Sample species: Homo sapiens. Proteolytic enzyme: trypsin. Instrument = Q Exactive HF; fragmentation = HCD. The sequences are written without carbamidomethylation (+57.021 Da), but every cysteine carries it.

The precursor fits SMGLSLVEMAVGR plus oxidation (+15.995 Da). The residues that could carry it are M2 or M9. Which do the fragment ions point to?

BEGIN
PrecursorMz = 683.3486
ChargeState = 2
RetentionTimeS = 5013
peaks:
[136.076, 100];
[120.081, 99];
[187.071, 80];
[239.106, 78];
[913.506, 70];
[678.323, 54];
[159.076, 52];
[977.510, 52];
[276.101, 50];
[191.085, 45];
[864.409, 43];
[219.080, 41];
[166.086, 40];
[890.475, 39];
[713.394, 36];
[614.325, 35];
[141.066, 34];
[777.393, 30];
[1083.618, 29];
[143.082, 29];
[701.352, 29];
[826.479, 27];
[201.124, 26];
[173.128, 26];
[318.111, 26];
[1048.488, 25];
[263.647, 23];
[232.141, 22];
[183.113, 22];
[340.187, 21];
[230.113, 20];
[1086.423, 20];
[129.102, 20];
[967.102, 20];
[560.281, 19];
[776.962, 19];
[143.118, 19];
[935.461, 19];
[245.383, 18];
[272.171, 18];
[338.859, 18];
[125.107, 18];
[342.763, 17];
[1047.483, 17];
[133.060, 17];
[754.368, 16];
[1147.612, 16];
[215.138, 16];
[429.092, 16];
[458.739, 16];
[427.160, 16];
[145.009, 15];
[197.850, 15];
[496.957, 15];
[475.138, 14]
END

With the modification on M9 there is a fit to b3 at 276.101, y6 at 678.323 and y9 at 977.510; with it on M2 there is not. The modification sits at M9, so the peptide is SMGLSLVEM(ox)AVGR.

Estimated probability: 0.99
Ions assigned: 191.09 is a2, 219.08 is b2, 232.14 is y2, 276.10 is b3, 614.33 is y6-CH4SO, 678.32 is y6, 713.39 is y7-CH4SO, 777.39 is y7, 826.48 is y8-CH4SO, 890.48 is y8, 913.51 is y9-CH4SO, 977.51 is y9, 1083.62 is y11-CH4SO, 1147.61 is y11